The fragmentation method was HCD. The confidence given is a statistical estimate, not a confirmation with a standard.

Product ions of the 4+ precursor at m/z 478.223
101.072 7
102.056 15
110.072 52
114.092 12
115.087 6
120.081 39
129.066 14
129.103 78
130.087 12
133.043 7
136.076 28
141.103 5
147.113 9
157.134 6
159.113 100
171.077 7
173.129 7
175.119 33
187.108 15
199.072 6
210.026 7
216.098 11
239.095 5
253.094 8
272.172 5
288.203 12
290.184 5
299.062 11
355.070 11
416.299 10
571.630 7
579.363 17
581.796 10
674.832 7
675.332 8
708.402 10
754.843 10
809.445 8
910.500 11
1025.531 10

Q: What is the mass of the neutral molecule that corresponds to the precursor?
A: Neutral mass = 4 × (m/z − 1.00728) = 1908.863 Da.

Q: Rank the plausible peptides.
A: SVTNC(+57.02)GEHDTTEYKLR (prob. 0.99)

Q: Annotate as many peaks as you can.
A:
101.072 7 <?>
102.056 15 <E immonium>
110.072 52 <H immonium>
114.092 12 <?>
115.087 6 <?>
120.081 39 <?>
129.066 14 <?>
129.103 78 <?>
130.087 12 <?>
133.043 7 <C(cam) immonium>
136.076 28 <Y immonium>
141.103 5 <?>
147.113 9 <?>
157.134 6 <?>
159.113 100 <a2>
171.077 7 <?>
173.129 7 <?>
175.119 33 <y1>
187.108 15 <b2>
199.072 6 <?>
210.026 7 <?>
216.098 11 <int. TN>
239.095 5 <?>
253.094 8 <int. HD>
272.172 5 <?>
288.203 12 <y2>
290.184 5 <y4^2+>
299.062 11 <?>
355.070 11 <?>
416.299 10 <y3>
571.630 7 <?>
579.363 17 <y4>
581.796 10 <y9^2+>
674.832 7 <y11^2+>
675.332 8 <y11^2+ isotope>
708.402 10 <y5>
754.843 10 <y12^2+>
809.445 8 <y6>
910.500 11 <y7>
1025.531 10 <y8>

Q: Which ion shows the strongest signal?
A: For m/z 159.113, the assignment is a2: the first 2 residues (SV), charge 1+, minus CO.

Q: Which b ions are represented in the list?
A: b2.